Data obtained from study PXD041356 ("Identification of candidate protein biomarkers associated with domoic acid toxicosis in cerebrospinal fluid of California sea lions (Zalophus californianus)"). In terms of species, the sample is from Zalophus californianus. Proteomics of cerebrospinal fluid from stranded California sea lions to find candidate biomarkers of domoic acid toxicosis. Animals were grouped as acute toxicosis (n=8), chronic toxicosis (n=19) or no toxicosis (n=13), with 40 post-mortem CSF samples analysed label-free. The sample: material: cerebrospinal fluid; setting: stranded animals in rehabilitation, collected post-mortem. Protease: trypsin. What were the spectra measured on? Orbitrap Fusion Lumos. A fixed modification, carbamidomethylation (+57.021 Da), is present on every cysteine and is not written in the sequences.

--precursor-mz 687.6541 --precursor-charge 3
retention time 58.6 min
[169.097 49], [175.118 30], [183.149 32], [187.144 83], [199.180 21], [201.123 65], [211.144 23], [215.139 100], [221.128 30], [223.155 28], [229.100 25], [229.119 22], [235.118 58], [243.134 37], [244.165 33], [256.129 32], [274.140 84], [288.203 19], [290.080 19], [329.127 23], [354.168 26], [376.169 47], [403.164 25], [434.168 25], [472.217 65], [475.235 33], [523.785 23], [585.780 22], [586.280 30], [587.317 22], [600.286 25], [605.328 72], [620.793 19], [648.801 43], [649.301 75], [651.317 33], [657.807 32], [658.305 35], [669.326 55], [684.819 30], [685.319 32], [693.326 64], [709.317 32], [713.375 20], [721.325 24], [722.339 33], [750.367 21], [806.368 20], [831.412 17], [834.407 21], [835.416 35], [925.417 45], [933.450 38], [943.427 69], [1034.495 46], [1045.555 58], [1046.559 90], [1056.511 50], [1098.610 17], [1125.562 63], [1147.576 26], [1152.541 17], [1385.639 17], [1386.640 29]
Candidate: HPHDIIDDINSGALECPAS, firm, 99%
Modifications: only the fixed ones; Precursor error: +6.6 ppm; Matched intensity: 37%; Bond coverage: 10 of 18; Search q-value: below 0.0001; Precursor neutral mass: 2059.940 Da; Order not fixed by the main ion series: H1-P2, H3-I5, S11-G12, L14-E15, P17-S19
What each peak is:
- 235.118: b2
- 256.129: y3-H2O
- 274.140: y3
- 329.127: int. CPA
- 354.168: b3-H2O
- 403.164: int. LEC
- 434.168: y4
- 472.217: b8++
- 585.780: b10++
- 586.280: b10++ 13C
- 600.286: b5
- 648.801: b12-H2O++
- 657.807: b12++
- 658.305: b12++ 13C
- 684.819: b13-NH3++
- 685.319: b13-NH3++ 13C
- 693.326: b13++
- 713.375: b6
- 925.417: b8-H2O
- 943.427: b8
- 1056.511: b9
- 1152.541: b10-H2O
- 1385.639: b13
- 1386.640: b13 13C